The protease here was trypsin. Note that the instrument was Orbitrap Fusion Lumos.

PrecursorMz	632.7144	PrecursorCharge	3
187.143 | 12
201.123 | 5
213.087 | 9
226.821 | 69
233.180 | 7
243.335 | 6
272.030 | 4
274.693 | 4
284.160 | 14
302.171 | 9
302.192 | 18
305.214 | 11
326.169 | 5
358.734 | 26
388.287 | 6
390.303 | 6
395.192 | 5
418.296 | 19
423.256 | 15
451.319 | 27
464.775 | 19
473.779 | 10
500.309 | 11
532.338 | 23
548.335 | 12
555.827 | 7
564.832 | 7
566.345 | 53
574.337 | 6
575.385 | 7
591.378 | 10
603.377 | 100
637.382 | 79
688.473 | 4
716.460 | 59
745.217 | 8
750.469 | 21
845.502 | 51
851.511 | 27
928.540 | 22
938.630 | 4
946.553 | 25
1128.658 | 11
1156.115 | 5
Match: [TMTpro]-INALETVTIAS[Formyl]K[TMTpro] [90%]
Calculated mass: 1895.1225 Da
Share of listed intensity explained: 68%
Residues the ladder does not order: none
Peak identities: int TV (201.123), int TVT-18 (284.160), int TVT (302.171), tag ion (305.214), a1 (390.303), b1 (418.296), y1 (451.319), b2 (532.338), y2-18 (548.335), y2 (566.345), a3 (575.385), b3 (603.377), y3 (637.382), b4 (716.460), y4 (750.469), b5 (845.502), y5 (851.511), b6-18 (928.540), b6 (946.553), b8-18 (1128.658)